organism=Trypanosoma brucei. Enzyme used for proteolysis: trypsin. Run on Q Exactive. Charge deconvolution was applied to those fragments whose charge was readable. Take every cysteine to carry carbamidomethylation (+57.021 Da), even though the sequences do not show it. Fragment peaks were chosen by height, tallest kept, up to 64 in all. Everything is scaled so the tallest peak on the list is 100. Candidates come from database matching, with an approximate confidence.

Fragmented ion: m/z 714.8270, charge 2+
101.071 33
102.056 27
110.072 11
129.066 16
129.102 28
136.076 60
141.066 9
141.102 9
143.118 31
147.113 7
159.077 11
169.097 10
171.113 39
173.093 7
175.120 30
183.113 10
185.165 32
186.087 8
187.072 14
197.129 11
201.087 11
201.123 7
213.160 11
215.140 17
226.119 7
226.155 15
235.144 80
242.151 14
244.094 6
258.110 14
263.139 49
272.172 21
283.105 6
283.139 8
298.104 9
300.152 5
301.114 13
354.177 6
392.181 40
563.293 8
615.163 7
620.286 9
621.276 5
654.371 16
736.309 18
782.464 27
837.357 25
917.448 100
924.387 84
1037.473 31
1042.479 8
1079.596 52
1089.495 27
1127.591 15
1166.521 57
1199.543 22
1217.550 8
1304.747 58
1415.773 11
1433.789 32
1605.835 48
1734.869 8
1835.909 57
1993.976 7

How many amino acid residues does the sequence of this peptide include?
Peptide length = 12 residues.

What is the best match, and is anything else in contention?
YVEISTSSEEER 99%

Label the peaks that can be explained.
102.056 imm. E, 136.076 imm. Y, 175.120 y1, 235.144 a2, 263.139 b2, 392.181 b3, 736.309 y6, 837.357 y7, 924.387 y8, 1037.473 y9, 1166.521 y10